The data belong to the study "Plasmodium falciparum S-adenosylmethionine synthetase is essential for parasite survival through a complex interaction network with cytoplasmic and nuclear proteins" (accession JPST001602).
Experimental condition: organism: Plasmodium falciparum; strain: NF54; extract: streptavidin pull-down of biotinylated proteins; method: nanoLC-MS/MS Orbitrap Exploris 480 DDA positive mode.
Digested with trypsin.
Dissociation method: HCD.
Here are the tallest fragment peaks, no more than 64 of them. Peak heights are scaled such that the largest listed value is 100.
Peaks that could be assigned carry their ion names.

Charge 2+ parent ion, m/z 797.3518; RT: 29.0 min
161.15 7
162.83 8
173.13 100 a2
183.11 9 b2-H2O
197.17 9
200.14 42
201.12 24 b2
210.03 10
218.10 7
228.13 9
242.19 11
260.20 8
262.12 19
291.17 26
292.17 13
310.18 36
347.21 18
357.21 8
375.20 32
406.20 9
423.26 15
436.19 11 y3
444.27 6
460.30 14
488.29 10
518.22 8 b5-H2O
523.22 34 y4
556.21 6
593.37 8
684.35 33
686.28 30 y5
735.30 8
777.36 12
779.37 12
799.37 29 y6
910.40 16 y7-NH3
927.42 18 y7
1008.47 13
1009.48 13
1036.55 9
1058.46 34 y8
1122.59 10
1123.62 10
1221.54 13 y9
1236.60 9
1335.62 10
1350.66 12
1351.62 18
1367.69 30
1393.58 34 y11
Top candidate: SIDGYMQLYSC(+57.02)EK, probability 99%
Formula: C68H104N16O24S2; Monoisotopic mass: 1592.6851 Da; Explained intensity: 40%; Bonds covered: 8 of 12; Order not fixed by the main ion series: S1-I2, D3-G4, C11-K13